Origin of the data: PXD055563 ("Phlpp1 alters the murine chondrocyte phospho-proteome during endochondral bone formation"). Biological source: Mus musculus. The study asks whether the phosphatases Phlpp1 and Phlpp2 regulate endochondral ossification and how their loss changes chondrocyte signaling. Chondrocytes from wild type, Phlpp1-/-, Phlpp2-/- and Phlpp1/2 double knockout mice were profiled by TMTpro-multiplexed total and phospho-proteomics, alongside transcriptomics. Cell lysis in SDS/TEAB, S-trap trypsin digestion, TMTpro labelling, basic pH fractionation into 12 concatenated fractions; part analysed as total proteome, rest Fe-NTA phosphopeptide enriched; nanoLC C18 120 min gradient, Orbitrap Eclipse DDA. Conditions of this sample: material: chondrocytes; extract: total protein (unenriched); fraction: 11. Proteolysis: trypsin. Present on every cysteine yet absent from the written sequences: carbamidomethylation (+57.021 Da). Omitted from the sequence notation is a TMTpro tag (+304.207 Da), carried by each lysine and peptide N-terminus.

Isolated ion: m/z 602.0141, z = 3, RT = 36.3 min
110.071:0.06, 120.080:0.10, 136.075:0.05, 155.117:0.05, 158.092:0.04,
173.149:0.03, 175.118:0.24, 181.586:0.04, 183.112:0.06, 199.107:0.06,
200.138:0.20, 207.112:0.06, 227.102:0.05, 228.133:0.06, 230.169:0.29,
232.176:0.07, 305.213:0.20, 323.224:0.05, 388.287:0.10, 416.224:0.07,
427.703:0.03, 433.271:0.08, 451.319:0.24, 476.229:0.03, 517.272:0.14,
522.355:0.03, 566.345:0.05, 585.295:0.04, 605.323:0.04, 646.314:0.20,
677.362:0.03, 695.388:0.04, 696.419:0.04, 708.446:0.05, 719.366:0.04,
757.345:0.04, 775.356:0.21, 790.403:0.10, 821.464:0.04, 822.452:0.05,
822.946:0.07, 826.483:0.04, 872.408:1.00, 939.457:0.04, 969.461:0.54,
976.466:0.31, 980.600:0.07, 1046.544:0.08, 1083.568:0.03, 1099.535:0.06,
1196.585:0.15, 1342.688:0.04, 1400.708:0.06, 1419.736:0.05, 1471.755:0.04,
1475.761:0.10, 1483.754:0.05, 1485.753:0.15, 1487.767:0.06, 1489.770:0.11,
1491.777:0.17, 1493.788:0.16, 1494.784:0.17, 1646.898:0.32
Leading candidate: QKDEEDK
How sure: 90%
Elemental formula: C59[13C]21H133N13[15N]6O26 | Monoisotopic mass: 1803.0196 Da | Share of listed intensity explained: 10% | Bond coverage: 6 of 6 | Neutral mass: 1803.020 Da | Residues whose order the peaks leave open: none
Matched peaks:
m/z 451.319: y1
m/z 566.345: y2
m/z 695.388: y3
m/z 939.457: y5
m/z 433.271: b1
m/z 980.600: b3
m/z 677.362: b6^2
m/z 305.213: cleaved tag